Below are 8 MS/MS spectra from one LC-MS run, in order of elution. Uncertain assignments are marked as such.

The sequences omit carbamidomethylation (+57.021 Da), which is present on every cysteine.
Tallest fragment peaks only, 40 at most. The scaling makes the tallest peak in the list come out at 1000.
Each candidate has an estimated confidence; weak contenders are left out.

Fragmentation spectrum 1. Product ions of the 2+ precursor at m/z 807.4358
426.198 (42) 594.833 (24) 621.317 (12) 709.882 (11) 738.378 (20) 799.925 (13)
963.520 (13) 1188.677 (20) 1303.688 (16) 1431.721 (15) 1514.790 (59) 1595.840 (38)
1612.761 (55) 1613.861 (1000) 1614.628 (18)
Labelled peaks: 426.198 is b4, 594.833 is y11^2+, 738.378 is b7, 963.520 is y9, 1188.677 is y11, 1303.688 is y12, 1514.790 is y14, 1613.861 is precursor
Top hit: VPNDPKSPFVTSGIR [fairly confident]
PTMs: none; Share of listed intensity explained: 88%; Bonds covered: 5 of 14; Taxon: Escherichia coli

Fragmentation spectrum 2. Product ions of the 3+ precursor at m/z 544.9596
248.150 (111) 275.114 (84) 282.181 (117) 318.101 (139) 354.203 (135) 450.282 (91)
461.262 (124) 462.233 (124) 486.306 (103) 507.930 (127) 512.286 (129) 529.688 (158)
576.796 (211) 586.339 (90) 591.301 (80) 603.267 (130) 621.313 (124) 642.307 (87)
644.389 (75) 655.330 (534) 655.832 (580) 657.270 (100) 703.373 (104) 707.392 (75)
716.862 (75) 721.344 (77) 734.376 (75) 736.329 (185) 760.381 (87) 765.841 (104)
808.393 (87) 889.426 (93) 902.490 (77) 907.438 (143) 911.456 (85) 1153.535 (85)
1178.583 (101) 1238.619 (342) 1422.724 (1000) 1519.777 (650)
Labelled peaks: 282.181 is internal PIA, 354.203 is y5^2+, 462.233 is y7^2+, 591.301 is y4-17, 655.330 is y11^2+, 655.832 is y11^2+ isotope, 707.392 is y5, 1238.619 is y10, 1422.724 is y12, 1519.777 is y13
Top hit: LPIASEVTDVNRYR [fairly confident]
PTMs: none; Share of listed intensity explained: 53%; Bonds covered: 6 of 13; Taxon: Escherichia coli

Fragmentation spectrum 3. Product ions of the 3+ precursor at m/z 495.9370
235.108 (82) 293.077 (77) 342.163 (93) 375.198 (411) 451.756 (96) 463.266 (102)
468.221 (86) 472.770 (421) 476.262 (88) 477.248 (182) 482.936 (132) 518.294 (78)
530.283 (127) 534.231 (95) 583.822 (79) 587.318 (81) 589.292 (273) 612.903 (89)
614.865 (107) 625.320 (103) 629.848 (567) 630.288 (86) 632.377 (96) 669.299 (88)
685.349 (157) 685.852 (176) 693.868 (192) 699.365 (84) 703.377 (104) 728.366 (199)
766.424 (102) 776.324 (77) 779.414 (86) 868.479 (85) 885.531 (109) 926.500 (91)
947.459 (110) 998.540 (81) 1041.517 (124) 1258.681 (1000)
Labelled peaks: 375.198 is y3, 463.266 is y8-18^2+, 589.292 is y5, 625.320 is b6-17, 685.349 is y12-17^2+, 685.852 is y12-17^2+ isotope, 693.868 is y12^2+, 728.366 is y6-17, 926.500 is y8-17, 1258.681 is y11
Top hit: VQSLDVVRVDAER [fairly confident]
PTMs: none; Share of listed intensity explained: 42%; Bonds covered: 4 of 12; Taxon: Escherichia coli

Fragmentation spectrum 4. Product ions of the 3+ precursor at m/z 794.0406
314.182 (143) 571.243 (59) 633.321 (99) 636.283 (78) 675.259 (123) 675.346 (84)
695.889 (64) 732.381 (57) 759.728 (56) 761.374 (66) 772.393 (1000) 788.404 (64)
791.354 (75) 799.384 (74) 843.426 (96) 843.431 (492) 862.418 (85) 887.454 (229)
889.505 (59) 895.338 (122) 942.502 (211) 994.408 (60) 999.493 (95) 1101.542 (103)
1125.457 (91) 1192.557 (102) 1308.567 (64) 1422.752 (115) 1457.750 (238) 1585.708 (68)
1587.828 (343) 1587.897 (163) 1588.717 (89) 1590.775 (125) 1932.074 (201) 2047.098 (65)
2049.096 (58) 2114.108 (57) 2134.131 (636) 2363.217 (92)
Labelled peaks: 633.321 is b6, 675.346 is y7, 761.374 is b8, 772.393 is y8, 843.431 is y9, 862.418 is b9, 942.502 is y10, 1192.557 is b13
Top hit: AEIVGYGATSDGADMVAPSGEGAVR [fairly confident]
PTMs: none; Share of listed intensity explained: 35%; Bonds covered: 8 of 24; Taxon: Escherichia coli

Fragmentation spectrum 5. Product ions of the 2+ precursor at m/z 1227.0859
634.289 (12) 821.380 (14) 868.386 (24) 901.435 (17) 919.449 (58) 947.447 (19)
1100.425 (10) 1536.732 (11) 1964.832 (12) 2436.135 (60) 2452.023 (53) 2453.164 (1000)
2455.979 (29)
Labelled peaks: 868.386 is y8, 901.435 is b9-18, 919.449 is b9, 2453.164 is precursor
Top hit: LATEFSGNVPVLNAGDGSNQHPTQ [tentative]

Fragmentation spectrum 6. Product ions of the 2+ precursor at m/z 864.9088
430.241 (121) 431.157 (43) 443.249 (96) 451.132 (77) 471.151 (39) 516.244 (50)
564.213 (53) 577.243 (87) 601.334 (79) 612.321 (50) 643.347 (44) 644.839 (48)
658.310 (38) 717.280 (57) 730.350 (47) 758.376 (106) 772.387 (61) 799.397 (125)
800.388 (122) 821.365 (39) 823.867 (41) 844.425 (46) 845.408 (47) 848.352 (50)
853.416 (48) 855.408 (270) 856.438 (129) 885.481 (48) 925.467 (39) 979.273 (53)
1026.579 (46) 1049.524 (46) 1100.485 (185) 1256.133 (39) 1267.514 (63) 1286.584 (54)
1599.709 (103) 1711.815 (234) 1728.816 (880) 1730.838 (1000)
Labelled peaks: 443.249 is b4, 799.397 is y6, 1100.485 is y9, 1286.584 is y10, 1728.816 is precursor
Top hit: LSLEWDEGPYYQTK [tentative]

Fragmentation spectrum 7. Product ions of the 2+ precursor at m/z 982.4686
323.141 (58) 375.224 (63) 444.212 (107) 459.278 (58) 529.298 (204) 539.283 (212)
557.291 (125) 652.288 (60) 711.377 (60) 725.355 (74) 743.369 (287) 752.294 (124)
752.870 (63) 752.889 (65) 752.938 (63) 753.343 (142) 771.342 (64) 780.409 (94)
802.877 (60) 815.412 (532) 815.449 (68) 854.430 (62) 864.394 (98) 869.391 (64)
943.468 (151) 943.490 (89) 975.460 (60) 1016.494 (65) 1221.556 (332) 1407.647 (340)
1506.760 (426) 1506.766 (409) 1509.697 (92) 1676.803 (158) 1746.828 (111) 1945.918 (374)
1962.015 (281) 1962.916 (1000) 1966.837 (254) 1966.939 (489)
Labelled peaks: 375.224 is y3, 444.212 is b5, 529.298 is a6, 539.283 is b6-18, 557.291 is b6, 725.355 is b7-18, 743.369 is b7, 815.412 is y7, 943.468 is y8, 1221.556 is y10, 1407.647 is y11, 1676.803 is y14
Top hit: ASEVGIWDYQPDEVVEK [fairly confident]
PTMs: none; Share of listed intensity explained: 35%; Bonds covered: 7 of 16; Taxon: Escherichia coli

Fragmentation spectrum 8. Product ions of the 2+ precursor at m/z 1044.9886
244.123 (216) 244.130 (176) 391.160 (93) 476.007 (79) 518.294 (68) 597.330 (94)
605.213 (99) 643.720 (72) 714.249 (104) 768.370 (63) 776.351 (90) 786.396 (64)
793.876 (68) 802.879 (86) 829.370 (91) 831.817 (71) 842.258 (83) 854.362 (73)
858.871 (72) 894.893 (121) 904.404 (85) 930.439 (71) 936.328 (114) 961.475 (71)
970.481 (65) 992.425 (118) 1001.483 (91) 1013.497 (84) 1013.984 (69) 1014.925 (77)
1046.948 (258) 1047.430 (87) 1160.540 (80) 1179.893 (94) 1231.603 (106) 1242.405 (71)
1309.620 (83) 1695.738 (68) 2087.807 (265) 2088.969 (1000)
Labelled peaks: 244.130 is y2, 391.160 is y3, 1160.540 is b9, 1231.603 is b10
Top hit: FDGNRFYFIAPDALAM[+15.9949]PQ [tentative]

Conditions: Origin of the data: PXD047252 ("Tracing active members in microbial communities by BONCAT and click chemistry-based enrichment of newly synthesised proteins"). Organisms in this study: Saccharomyces cerevisiae and Escherichia coli str. K-12 substr. W3110. Ball-mill lysis, acetone or methanol/chloroform protein extraction, click-chemistry biotin tagging, enrichment on amino acid-blocked streptavidin beads with DTT elution, FASP tryptic digestion; nanoLC timsTOF Pro in PASEF mode. Proteins were subjected to digestion with trypsin. Which instrument? Bruker Daltonics timsTOF series.